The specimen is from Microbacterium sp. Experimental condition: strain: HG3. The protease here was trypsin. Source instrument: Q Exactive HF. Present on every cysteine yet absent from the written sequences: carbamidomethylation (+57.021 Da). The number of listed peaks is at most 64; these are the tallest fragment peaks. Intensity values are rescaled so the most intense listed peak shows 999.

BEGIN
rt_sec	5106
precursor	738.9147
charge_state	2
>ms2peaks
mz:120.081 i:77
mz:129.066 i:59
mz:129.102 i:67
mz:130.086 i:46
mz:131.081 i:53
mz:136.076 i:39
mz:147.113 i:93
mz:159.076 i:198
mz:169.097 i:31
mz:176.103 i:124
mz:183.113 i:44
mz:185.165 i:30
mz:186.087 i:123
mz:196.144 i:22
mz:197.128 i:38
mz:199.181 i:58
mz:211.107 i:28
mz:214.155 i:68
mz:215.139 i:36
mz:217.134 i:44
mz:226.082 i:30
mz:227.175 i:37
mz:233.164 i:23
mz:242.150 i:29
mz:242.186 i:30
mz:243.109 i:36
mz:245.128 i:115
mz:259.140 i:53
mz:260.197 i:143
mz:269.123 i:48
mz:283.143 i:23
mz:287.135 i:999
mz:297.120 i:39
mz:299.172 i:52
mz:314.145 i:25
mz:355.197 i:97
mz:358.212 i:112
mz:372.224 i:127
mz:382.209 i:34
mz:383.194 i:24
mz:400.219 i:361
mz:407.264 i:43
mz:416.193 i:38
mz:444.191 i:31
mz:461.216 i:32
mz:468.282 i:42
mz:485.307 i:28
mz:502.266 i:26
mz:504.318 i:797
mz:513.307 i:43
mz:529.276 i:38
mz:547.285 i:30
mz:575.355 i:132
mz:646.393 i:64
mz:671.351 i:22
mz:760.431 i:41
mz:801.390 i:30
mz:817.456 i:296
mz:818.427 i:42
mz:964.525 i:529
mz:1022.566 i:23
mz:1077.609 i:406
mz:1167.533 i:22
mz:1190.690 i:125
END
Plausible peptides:
1. TGQIIFGNAAPFLK, weak
2. TGQLIFGNAAPFLK, weak
Fragment ions for the first candidate:
  287.135 b3
  504.318 y4
  964.525 y9
  1077.609 y10
  400.219 b4
  817.456 y8
  159.076 b2
  260.197 y2
  575.355 y5
  372.224 a4
  1190.690 y11
  186.087 int. GQ
  245.128 int. PF
  358.212 int. PFL
  147.113 y1
  120.081 immonium F
  214.155 int. QI-28
  129.102 y1-18
  646.393 y6
  199.181 int. II-28
  259.140 a3
  131.081 a2
  299.172 int. GQI
  269.123 b3-18
  130.086 y1-17
  217.134 int. PF-28
  513.307 b5
  407.264 y3
  760.431 y7
  227.175 int. II
  243.109 int. GNA
  382.209 b4-18
  169.097 int. AP
  242.186 y2-18
  242.150 int. QI
  485.307 a5
  314.145 int. GNAA
  383.194 b4-17